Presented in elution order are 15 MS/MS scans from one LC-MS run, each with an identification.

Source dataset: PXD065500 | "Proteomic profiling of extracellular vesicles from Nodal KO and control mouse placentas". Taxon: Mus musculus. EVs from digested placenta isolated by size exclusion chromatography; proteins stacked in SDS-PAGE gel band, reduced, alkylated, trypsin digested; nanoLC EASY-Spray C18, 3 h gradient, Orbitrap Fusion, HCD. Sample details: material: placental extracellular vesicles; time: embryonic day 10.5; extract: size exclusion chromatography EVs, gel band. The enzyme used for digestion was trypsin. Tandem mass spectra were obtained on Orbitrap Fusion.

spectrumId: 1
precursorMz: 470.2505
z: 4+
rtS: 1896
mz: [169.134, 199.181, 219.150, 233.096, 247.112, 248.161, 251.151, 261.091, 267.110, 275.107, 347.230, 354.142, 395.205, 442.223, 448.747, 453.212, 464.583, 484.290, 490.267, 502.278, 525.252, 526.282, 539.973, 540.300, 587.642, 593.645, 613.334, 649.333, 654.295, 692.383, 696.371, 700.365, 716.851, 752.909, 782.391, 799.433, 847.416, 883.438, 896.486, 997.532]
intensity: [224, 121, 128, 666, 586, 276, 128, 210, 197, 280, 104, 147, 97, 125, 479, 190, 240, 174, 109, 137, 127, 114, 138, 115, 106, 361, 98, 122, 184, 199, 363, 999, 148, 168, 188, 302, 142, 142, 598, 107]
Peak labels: {"233.096": "a2", "247.112": "internal C[+58.0055]L-CO", "248.161": "y2", "251.151": "internal LH", "261.091": "b2", "267.110": "internal HE", "275.107": "internal C[+58.0055]L", "347.230": "y3", "354.142": "internal SEH", "395.205": "internal HEK", "448.747": "y8^2+", "453.212": "internal VSEH", "464.583": "y12^3+", "484.290": "y4", "490.267": "y9-H2O^2+", "502.278": "y13^3+", "525.252": "internal C[+58.0055]LLH", "539.973": "y14^3+", "540.300": "y14^3+ iso1", "593.645": "y15^3+", "613.334": "y5", "649.333": "internal PVSEHV", "696.371": "y12^2+", "700.365": "y6", "752.909": "y13^2+", "799.433": "y7", "896.486": "y8", "997.532": "y9"}
First choice: VC[+58.0055]LLHEKTPVSEHVTK
ID confidence: 90%
Protein's organism: Mus musculus
Measured neutral mass: 1876.973 Da

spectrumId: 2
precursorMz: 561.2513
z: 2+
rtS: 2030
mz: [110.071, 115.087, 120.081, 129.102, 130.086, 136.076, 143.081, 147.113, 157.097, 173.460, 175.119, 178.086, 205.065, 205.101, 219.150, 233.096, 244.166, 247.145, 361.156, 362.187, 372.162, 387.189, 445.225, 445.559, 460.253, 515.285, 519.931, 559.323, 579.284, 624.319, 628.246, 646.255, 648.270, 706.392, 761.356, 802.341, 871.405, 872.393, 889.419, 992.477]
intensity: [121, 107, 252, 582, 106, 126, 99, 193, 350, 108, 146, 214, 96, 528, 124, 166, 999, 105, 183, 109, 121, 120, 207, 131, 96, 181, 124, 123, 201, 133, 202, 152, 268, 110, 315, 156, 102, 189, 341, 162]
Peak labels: {"129.102": "y1-H2O", "130.086": "y1-NH3", "147.113": "y1", "205.101": "a2", "233.096": "b2", "244.166": "y2", "361.156": "b3", "648.270": "y6", "761.356": "y7", "871.405": "y8-H2O", "872.393": "y8-NH3", "889.419": "y8"}
First choice: TMQIC[+58.0055]AGDPK
ID confidence: 90%
Protein's organism: Mus musculus
Measured neutral mass: 1120.488 Da

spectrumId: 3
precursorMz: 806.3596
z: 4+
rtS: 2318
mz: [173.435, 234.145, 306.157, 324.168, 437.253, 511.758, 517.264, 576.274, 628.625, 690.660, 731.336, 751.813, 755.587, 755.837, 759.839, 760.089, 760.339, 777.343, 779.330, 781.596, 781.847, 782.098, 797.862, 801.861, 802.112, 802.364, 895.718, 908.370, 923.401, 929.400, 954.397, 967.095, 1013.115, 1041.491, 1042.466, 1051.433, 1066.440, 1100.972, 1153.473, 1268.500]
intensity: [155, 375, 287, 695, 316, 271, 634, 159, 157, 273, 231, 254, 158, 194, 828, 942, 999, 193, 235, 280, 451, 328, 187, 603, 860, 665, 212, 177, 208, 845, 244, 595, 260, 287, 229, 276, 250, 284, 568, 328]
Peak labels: {"234.145": "y2", "306.157": "b3-H2O", "324.168": "b3", "437.253": "b4", "511.758": "b9^2+", "517.264": "y5", "690.660": "b19^3+", "751.813": "y14^2+", "759.839": "y28^4+", "760.089": "y28^4+ iso1", "760.339": "y28^4+ iso2", "779.330": "y7", "781.596": "y29^4+", "781.847": "y29^4+ iso1", "782.098": "y29^4+ iso2", "801.861": "prec-H2O^4+", "802.112": "prec-NH3^4+", "802.364": "prec-NH3^4+ iso1", "895.718": "y25^3+", "908.370": "y8", "929.400": "y26^3+", "954.397": "y18^2+", "967.095": "y27^3+", "1051.433": "y20^2+", "1066.440": "y10", "1100.972": "y21^2+", "1153.473": "y11", "1268.500": "y12"}
First choice: VSHITFAHEVGHNFGSPHDSGTEC[+58.0055]TPGESK
ID confidence: 90%
Protein's organism: Mus musculus
Measured neutral mass: 3221.409 Da

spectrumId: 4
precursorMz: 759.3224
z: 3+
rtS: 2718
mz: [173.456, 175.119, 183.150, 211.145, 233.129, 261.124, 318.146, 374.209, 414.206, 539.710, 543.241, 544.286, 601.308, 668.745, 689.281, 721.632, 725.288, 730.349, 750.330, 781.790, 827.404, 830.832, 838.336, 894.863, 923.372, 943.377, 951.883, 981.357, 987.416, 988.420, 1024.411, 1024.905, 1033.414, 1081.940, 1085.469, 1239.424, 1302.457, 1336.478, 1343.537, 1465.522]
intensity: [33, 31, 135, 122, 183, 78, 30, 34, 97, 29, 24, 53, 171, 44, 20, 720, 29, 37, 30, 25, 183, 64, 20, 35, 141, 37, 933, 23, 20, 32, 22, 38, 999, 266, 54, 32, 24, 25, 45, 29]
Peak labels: {"175.119": "y1", "183.150": "a2", "211.145": "b2", "233.129": "internal PY-CO", "261.124": "internal PY", "318.146": "internal PYG", "374.209": "b3", "414.206": "y8^2+", "543.241": "y10^2+", "544.286": "y5", "601.308": "y6", "689.281": "y18^3+", "721.632": "y19^3+", "725.288": "b12^2+", "730.349": "y7", "750.330": "y13^2+", "827.404": "y8", "830.832": "y14^2+", "838.336": "b14^2+", "894.863": "y15^2+", "923.372": "y16^2+", "943.377": "y17-NH3^2+", "951.883": "y17^2+", "988.420": "y9", "1024.411": "y18-H2O^2+", "1024.905": "y18-NH3^2+", "1033.414": "y18^2+", "1081.940": "y19^2+", "1085.469": "y10", "1343.537": "y12"}
First choice: LPYGGQC[+58.0055]RPC[+58.0055]PC[+58.0055]PEGPGSQR
ID confidence: 90%
Protein's organism: Mus musculus
Measured neutral mass: 2274.945 Da

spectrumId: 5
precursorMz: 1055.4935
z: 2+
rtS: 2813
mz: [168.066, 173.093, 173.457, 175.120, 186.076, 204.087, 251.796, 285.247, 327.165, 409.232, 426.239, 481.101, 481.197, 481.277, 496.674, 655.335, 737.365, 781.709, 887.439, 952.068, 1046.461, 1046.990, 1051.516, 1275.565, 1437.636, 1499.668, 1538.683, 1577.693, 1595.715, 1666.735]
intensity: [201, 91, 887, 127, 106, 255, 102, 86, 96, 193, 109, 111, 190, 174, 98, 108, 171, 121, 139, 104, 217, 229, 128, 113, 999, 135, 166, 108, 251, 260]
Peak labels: {"173.093": "b2", "175.120": "y1", "327.165": "internal AGTP", "409.232": "y3", "426.239": "b5-H2O", "655.335": "b8-H2O", "737.365": "y6", "1046.990": "prec-NH3^2+", "1051.516": "y9", "1437.636": "y12", "1538.683": "y13", "1577.693": "y14-H2O", "1595.715": "y14", "1666.735": "y15"}
First choice: TAVTAAGTPC[+58.0055]QGWAAQEPHR
ID confidence: 90%
Protein's organism: Mus musculus
Measured neutral mass: 2108.972 Da

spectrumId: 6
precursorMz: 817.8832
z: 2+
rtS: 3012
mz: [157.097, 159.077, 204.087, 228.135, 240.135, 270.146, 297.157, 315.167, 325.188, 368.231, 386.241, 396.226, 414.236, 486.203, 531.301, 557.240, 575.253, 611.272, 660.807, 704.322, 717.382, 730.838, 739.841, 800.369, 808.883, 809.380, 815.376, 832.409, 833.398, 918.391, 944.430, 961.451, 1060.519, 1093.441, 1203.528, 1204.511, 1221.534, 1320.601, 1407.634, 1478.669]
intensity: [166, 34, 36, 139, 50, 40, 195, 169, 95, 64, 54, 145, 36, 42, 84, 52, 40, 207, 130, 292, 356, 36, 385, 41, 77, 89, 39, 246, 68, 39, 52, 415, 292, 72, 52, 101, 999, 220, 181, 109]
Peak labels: {"157.097": "b2", "159.077": "internal AS", "228.135": "b3", "297.157": "b4-H2O", "315.167": "b4", "386.241": "a5", "396.226": "b5-H2O", "414.236": "b5", "531.301": "y4", "557.240": "b6-H2O", "575.253": "b6", "611.272": "y9^2+", "660.807": "y10^2+", "704.322": "y11^2+", "717.382": "y5", "730.838": "y12-H2O^2+", "739.841": "y12^2+", "808.883": "prec-H2O^2+", "809.380": "prec-NH3^2+", "815.376": "y6-NH3", "832.409": "y6", "918.391": "b9", "944.430": "y7-NH3", "961.451": "y7", "1060.519": "y8", "1203.528": "y9-H2O", "1204.511": "y9-NH3", "1221.534": "y9", "1320.601": "y10", "1407.634": "y11", "1478.669": "y12"}
First choice: GVASVC[+58.0055]VEDWNNRK
ID confidence: 90%
Protein's organism: Mus musculus
Measured neutral mass: 1633.752 Da

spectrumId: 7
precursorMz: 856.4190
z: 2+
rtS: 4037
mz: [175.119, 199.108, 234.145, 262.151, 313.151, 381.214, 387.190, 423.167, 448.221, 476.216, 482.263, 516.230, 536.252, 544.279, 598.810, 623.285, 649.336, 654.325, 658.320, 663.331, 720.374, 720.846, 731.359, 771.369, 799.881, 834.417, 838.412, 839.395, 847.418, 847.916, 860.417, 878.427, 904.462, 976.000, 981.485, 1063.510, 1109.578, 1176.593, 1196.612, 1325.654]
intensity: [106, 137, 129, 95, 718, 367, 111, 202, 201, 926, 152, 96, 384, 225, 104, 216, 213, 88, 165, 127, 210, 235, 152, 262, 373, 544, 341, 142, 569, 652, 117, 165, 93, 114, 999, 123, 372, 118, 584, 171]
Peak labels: {"175.119": "y1", "262.151": "y2", "387.190": "b4", "423.167": "y3", "516.230": "b5", "536.252": "y4", "598.810": "y10^2+", "649.336": "y5", "654.325": "y11-H2O^2+", "663.331": "y11^2+", "720.374": "y6", "720.846": "y12^2+", "731.359": "b7", "771.369": "y13^2+", "799.881": "y14^2+", "834.417": "y7", "847.418": "prec-H2O^2+", "847.916": "prec-NH3^2+", "860.417": "b8-H2O", "878.427": "b8", "981.485": "y8", "1063.510": "b10", "1109.578": "y9", "1176.593": "b11", "1196.612": "y10", "1325.654": "y11"}
First choice: LGTDESKFNAILC[+58.0055]SR
ID confidence: 90%
Protein's organism: Mus musculus
Measured neutral mass: 1710.823 Da

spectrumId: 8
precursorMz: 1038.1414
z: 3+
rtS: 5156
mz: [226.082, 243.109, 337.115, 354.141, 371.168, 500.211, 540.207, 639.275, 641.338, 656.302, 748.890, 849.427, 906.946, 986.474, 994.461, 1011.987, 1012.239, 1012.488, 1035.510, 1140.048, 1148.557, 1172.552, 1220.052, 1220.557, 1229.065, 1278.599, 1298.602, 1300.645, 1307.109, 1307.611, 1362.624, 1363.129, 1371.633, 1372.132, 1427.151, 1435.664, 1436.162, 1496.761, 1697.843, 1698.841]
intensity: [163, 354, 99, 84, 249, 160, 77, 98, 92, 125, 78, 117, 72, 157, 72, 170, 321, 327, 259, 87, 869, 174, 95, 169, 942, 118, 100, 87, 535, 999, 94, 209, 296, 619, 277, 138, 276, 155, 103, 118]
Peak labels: {"226.082": "b2-NH3", "243.109": "b2", "354.141": "b3-NH3", "371.168": "b3", "500.211": "b4", "540.207": "b5-NH3", "639.275": "b6-NH3", "641.338": "y5", "656.302": "b6", "748.890": "y12^2+", "849.427": "y14^2+", "906.946": "y15^2+", "986.474": "y8", "1035.510": "y18^2+", "1140.048": "y20-NH3^2+", "1148.557": "y20^2+", "1172.552": "y9", "1220.052": "y21-H2O^2+", "1220.557": "y21-NH3^2+", "1229.065": "y21^2+", "1278.599": "y22^2+", "1298.602": "y23-NH3^2+", "1300.645": "y10", "1307.109": "y23^2+", "1307.611": "y23^2+ iso1", "1362.624": "y24-H2O^2+", "1363.129": "y24-NH3^2+", "1371.633": "y24^2+", "1372.132": "y24^2+ iso1", "1427.151": "y25-NH3^2+", "1435.664": "y25^2+", "1436.162": "y25^2+ iso1", "1496.761": "y12", "1697.843": "y14", "1698.841": "y14 iso1"}
First choice: NQQEGVC[+58.0055]PEGSIDNSPVKWC[+58.0055]ALSHLER
ID confidence: 90%
Protein's organism: Mus musculus
Measured neutral mass: 3111.402 Da

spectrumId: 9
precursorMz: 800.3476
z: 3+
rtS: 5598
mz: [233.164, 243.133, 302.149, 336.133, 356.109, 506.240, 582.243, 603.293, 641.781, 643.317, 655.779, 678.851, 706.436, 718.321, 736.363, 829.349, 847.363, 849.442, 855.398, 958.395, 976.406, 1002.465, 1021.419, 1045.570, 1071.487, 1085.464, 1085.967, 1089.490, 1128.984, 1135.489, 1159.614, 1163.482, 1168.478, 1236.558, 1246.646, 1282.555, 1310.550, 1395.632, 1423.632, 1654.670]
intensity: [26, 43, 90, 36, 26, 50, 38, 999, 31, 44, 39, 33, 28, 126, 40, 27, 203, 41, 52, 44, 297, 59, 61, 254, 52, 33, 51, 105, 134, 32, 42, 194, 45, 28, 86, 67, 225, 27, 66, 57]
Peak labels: {"243.133": "internal LE", "302.149": "y5^2+", "336.133": "y2", "506.240": "y4", "582.243": "b11^2+", "603.293": "y5", "643.317": "b7", "655.779": "b12^2+", "718.321": "y6", "829.349": "y7-H2O", "847.363": "y7", "855.398": "b9", "958.395": "y8-H2O", "976.406": "y8", "1002.465": "b10", "1071.487": "y9-H2O", "1085.464": "y18^2+", "1085.967": "y18^2+ iso1", "1089.490": "y9", "1128.984": "y19^2+", "1135.489": "a11", "1163.482": "b11", "1236.558": "y10", "1282.555": "a12", "1310.550": "b12", "1395.632": "a13", "1423.632": "b13"}
First choice: AASGAERPDFC[+58.0055]FLEEDPGLC[+58.0055]R
ID confidence: 90%
Protein's organism: Mus musculus
Measured neutral mass: 2398.021 Da
Probable second peptide in the scan: LLQSNPVLEAFGNAK (2+), giving y7 736.363, y8 849.442, y10 1045.570, y11 1159.614, y12 1246.646

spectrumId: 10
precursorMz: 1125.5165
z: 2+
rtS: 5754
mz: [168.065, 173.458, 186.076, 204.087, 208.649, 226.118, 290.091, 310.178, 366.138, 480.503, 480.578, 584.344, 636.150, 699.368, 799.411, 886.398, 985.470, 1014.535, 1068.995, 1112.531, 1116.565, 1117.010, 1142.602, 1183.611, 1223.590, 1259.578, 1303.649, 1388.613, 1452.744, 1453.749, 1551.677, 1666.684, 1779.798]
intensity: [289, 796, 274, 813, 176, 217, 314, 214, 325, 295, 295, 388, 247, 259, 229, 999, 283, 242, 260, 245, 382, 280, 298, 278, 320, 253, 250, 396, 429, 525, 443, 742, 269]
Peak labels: {"310.178": "y2", "584.344": "b5", "699.368": "b6", "886.398": "y7", "985.470": "y8", "1068.995": "y17^2+", "1117.010": "prec-NH3^2+", "1259.578": "y10", "1388.613": "y11", "1551.677": "y12", "1666.684": "y13", "1779.798": "y14"}
First choice: LNDKLDYEC[+58.0055]LVGFENEYK
ID confidence: 90%
Measured neutral mass: 2249.018 Da

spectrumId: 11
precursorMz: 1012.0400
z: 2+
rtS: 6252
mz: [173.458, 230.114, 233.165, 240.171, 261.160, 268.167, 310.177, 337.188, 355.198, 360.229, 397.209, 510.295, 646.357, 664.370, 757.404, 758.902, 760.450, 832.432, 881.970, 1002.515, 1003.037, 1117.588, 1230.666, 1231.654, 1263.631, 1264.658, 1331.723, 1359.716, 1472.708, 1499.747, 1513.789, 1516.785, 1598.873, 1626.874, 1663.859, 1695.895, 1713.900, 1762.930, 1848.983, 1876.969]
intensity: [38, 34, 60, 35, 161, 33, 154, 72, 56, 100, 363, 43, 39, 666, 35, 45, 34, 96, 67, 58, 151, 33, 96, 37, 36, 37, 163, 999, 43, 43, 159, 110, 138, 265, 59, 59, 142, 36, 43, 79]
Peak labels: {"233.165": "a2", "261.160": "b2", "268.167": "internal PGI", "310.177": "y2", "355.198": "internal PGIS", "360.229": "b3", "397.209": "y3", "510.295": "y4", "646.357": "y6-H2O", "664.370": "y6", "757.404": "b13^2+", "758.902": "y13^2+", "760.450": "b6", "832.432": "y14^2+", "881.970": "y15^2+", "1003.037": "prec-H2O^2+", "1117.588": "b9", "1230.666": "b10", "1231.654": "b10 iso1", "1263.631": "y11", "1331.723": "a11", "1359.716": "b11", "1499.747": "y13-NH3", "1513.789": "b13", "1516.785": "y13", "1598.873": "a14", "1626.874": "b14", "1663.859": "y14", "1695.895": "b15-H2O", "1713.900": "b15", "1762.930": "y15", "1848.983": "a16", "1876.969": "b16"}
First choice: FLVFPRPVC[+58.0055]LEPGISYK
ID confidence: 90%
Protein's organism: Mus musculus
Measured neutral mass: 2022.065 Da

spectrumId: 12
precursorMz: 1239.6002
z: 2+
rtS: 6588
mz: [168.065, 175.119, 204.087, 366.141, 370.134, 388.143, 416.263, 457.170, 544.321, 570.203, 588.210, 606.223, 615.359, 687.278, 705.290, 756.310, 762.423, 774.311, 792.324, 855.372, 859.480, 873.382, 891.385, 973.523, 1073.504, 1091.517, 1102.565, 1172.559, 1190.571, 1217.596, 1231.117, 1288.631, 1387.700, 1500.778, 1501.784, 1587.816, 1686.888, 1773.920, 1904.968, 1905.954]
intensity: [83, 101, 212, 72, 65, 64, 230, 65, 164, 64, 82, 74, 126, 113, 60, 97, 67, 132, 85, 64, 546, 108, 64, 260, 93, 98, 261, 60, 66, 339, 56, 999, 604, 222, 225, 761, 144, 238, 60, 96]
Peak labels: {"175.119": "y1", "416.263": "y4", "544.321": "y5", "615.359": "y6", "687.278": "b8-NH3", "762.423": "y7", "774.311": "b9-NH3", "859.480": "y8", "873.382": "b10-NH3", "973.523": "y9", "1073.504": "b12-NH3", "1102.565": "y10", "1172.559": "b13-NH3", "1217.596": "y11", "1288.631": "y12", "1387.700": "y13", "1500.778": "y14", "1501.784": "y14 iso1", "1587.816": "y15", "1686.888": "y16", "1773.920": "y17", "1904.968": "y18", "1905.954": "y18 iso1"}
First choice: VSNGAGSMSVSLVADENPFAQGALR isolated at M+1
ID confidence: 90%
Modified residues: none
Calculated monoisotopic mass: 2476.2016 Da
Share of listed intensity explained: 81%
Measured neutral mass: 2477.186 Da (M+1 peak)

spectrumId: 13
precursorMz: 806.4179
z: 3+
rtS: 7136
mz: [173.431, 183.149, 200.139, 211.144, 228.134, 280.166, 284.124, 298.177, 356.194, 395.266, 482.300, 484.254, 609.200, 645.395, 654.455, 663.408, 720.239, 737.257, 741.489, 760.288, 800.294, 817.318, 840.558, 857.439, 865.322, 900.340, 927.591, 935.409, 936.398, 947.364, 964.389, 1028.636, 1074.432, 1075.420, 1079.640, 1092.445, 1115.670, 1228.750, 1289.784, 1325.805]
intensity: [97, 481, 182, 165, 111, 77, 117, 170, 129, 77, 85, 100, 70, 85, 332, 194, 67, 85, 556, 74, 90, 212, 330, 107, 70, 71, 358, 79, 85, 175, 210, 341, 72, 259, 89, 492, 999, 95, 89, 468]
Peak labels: {"183.149": "internal PI-CO", "200.139": "a2", "211.144": "internal PI", "228.134": "b2", "280.166": "internal PIS-H2O", "298.177": "internal PIS", "356.194": "b3", "395.266": "internal PLAL", "484.254": "b4", "654.455": "y6", "663.408": "y13^2+", "741.489": "y7", "760.288": "b6", "800.294": "b7-NH3", "817.318": "b7", "840.558": "y8", "927.591": "y9", "936.398": "a8", "947.364": "b8-NH3", "964.389": "b8", "1028.636": "y10", "1074.432": "b9-H2O", "1075.420": "b9-NH3", "1092.445": "b9", "1115.670": "y11", "1228.750": "y12", "1325.805": "y13"}
First choice: NLQQC[+58.0055]DGFQPISTSVSPLALIK
ID confidence: 90%
Protein's organism: Mus musculus
Measured neutral mass: 2416.232 Da

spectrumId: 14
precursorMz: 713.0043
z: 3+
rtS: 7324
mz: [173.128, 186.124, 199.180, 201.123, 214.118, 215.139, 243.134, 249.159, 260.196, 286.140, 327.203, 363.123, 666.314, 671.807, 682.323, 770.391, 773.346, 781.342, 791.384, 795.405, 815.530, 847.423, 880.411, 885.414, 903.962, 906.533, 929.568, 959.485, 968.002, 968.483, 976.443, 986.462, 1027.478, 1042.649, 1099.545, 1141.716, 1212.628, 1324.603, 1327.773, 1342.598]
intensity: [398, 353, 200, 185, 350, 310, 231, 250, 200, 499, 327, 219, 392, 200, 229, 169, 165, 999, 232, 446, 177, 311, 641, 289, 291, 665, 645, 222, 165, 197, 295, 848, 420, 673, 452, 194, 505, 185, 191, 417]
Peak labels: {"249.159": "a2", "260.196": "y2", "666.314": "y6", "671.807": "y12^2+", "682.323": "b6", "781.342": "y7", "795.405": "b7", "880.411": "y8", "1027.478": "y9", "1324.603": "y12-H2O", "1342.598": "y12"}
First choice: IYFGSNIPSMFVDSSC[+58.0055]ALK
ID confidence: 90%
Protein's organism: Mus musculus
Measured neutral mass: 2135.991 Da

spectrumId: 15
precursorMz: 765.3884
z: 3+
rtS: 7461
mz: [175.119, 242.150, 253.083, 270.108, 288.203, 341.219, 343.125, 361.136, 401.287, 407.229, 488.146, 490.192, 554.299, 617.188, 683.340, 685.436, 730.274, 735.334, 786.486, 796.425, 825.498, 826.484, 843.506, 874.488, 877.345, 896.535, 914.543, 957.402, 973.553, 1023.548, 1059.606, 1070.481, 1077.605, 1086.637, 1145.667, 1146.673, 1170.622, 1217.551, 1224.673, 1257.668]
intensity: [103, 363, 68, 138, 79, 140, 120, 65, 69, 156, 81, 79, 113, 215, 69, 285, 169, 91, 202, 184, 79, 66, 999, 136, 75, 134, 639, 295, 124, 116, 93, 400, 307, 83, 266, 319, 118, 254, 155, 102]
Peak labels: {"175.119": "y1", "242.150": "b2", "288.203": "y2", "341.219": "b3", "401.287": "y3", "488.146": "internal PNC[+58.0055]D", "617.188": "internal PNC[+58.0055]DE", "685.436": "y6", "730.274": "internal PNC[+58.0055]DEI", "786.486": "y7", "825.498": "y8-H2O", "826.484": "y8-NH3", "843.506": "y8", "896.535": "y9-H2O", "914.543": "y9", "957.402": "b8", "1070.481": "b9", "1077.605": "y10", "1217.551": "b10", "1224.673": "y11"}
First choice: IQVPNC[+58.0055]DEIFYAGTGNLLLR
ID confidence: 90%
Protein's organism: Mus musculus
Measured neutral mass: 2293.143 Da